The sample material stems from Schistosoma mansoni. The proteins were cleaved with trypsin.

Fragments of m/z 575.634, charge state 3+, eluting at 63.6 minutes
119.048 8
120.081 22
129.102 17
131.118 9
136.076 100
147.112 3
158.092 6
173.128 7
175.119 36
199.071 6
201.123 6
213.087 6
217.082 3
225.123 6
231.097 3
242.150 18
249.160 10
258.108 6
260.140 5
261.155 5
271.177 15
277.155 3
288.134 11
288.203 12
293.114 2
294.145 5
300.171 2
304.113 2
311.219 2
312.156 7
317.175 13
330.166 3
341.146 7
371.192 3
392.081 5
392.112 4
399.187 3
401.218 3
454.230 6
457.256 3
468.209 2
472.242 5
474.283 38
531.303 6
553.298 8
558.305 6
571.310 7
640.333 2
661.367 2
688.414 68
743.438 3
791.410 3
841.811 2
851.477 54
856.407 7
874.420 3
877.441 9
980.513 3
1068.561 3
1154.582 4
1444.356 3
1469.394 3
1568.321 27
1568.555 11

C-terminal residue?
R, arginine.

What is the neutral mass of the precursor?
(m/z − 1.00728) × 3 = 1723.880 Da.

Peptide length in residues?
Residue count: 14.

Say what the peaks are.
136.08: Imm-Y
158.09: y1-NH3
173.13: internal TV-CO
175.12: y1
199.07: internal SE-H2O
201.12: internal TV
213.09: internal ET-H2O
217.08: internal SE
225.12: b2-NH3
231.10: internal ET
242.15: b2
249.16: internal YI-CO
258.11: internal QE
260.14: internal TW-CO
271.18: y2-NH3
277.16: internal YI
288.13: internal TW
288.20: y2
293.11: internal EY
300.17: internal WL
304.11: internal SSE
312.16: internal ETV-H2O
330.17: internal ETV
371.19: b3
401.22: internal ITW
454.23: b4-H2O
457.26: y3-NH3
472.24: b4
474.28: y3
553.30: b5-H2O
558.31: y4-NH3
571.31: b5
640.33: b6-H2O
688.41: y5
851.48: y6
856.41: b8-H2O
874.42: b8
980.51: y7
1154.58: y9

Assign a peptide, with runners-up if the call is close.
LQETVSSEYITWLR (0.99)

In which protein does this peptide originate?
Sh3 domain grb2-like protein B1 (Endophilin B1) (G4V6X1), residues 132 to 145 (not unique: other genes encoding it, 1).